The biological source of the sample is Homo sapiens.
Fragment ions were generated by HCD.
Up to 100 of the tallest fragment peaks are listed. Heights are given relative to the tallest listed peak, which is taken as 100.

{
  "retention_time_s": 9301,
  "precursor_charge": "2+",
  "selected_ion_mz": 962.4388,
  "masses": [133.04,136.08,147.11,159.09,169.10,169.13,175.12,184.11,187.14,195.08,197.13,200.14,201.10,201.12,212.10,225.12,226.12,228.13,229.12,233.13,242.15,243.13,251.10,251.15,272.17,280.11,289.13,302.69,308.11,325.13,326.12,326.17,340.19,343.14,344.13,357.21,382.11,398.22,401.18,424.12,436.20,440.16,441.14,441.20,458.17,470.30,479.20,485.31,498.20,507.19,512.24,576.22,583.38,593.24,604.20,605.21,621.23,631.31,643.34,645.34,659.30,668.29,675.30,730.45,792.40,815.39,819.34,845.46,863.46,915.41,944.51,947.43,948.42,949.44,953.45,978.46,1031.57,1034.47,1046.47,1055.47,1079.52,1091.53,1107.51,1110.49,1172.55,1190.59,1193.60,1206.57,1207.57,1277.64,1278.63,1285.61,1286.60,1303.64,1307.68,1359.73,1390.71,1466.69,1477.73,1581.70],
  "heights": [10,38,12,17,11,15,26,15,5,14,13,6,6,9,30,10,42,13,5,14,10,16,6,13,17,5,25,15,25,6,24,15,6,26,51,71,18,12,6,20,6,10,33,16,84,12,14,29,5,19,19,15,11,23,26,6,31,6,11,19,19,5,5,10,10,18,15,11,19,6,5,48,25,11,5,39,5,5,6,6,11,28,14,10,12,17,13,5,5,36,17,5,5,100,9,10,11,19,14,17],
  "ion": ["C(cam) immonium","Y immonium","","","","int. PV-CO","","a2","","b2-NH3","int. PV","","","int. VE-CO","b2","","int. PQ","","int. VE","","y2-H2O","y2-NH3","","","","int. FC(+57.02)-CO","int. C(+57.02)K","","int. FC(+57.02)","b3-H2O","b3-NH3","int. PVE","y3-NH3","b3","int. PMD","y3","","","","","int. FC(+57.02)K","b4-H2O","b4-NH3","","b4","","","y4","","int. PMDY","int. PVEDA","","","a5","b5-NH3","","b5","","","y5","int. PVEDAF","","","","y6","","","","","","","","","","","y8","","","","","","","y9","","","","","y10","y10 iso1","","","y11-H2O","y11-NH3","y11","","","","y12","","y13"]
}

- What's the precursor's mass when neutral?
  Subtract 1.00728 from the m/z and multiply the result by 2: 1922.863 Da.

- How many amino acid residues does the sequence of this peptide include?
  Length: 16 residues.

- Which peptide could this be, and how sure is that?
  NPMDYPVEDAFC(+57.02)KPQL (prob. 99%)

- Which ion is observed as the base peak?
  The m/z 1303.64 peak is y11, meaning the last 11 residues (PVEDAFCKPQL), charge 1+.

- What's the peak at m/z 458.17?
  m/z 458.17, ion b4, the first 4 residues (NPMD), charge 1+.

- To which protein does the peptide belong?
  Retinoic acid-induced protein 3 (GPRC5A, Q8NFJ5), residues 273 to 288.

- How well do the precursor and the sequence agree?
  Error in ppm: +4.6 (calculated m/z 962.4344).